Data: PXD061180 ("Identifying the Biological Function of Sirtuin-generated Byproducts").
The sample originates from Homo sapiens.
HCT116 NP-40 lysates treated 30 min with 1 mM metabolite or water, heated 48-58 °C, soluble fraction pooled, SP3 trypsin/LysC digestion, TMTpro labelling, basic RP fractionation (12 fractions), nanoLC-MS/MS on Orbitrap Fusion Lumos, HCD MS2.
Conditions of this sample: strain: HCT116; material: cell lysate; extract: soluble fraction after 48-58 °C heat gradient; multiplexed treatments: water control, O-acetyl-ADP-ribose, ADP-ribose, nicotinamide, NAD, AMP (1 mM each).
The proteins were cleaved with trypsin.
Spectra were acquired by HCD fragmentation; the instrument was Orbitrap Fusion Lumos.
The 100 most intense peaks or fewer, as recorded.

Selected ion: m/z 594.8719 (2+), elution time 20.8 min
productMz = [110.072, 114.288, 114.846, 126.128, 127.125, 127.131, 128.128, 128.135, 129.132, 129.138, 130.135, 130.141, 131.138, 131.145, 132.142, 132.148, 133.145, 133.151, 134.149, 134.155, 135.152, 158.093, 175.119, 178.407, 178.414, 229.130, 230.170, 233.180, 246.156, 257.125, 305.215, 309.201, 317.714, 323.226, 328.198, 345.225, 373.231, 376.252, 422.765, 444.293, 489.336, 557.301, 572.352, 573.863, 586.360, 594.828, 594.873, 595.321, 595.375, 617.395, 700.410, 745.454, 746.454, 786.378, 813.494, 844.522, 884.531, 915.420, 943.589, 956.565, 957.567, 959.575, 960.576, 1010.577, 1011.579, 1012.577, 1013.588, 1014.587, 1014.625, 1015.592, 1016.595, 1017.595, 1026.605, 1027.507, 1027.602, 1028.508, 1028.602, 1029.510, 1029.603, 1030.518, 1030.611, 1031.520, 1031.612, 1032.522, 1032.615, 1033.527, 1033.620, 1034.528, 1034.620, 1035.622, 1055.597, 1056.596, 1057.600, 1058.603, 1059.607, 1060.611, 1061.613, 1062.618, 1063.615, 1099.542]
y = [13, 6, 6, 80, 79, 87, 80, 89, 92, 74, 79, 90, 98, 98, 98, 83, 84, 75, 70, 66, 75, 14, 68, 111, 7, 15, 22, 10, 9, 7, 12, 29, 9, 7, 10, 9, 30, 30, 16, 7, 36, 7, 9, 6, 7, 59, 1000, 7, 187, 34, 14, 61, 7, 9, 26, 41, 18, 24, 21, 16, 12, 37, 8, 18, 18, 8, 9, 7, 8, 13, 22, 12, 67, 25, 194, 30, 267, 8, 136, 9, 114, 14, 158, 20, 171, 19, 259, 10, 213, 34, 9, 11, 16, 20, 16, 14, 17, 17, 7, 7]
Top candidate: [+304.2071]-ALQQVVAR - 0.99
Elemental formula: C46[13C]7H94N14[15N]2O14
Theoretical neutral mass: 1187.7311 Da
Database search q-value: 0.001
Protein: Glutamine--fructose-6-phosphate aminotransferase [isomerizing] 1 (GFPT1, Q06210)
Position in protein: 623-630
Stretches of unproven order: none
Marked peaks: 126.128 = reporter; 127.125 = reporter; 127.131 = reporter; 128.128 = reporter; 128.135 = reporter; 129.132 = reporter; 129.138 = reporter; 130.135 = reporter; 130.141 = reporter; 131.138 = reporter; 131.145 = reporter; 132.142 = reporter; 132.148 = reporter; 133.145 = reporter; 133.151 = reporter; 134.149 = reporter; 134.155 = reporter; 135.152 = reporter; 158.093 = y1-NH3; 175.119 = y1; 229.130 = y2-NH3; 246.156 = y2; 305.215 = intact tag; 328.198 = y3-NH3; 345.225 = y3; 376.252 = b1; 444.293 = y4; 489.336 = b2; 572.352 = y5; 586.360 = p-NH3++; 594.873 = p++; 595.375 = p++ 13C; 617.395 = b3; 700.410 = y6; 745.454 = b4; 746.454 = b4 13C; 813.494 = y7; 844.522 = b5; 943.589 = b6; 1014.625 = b7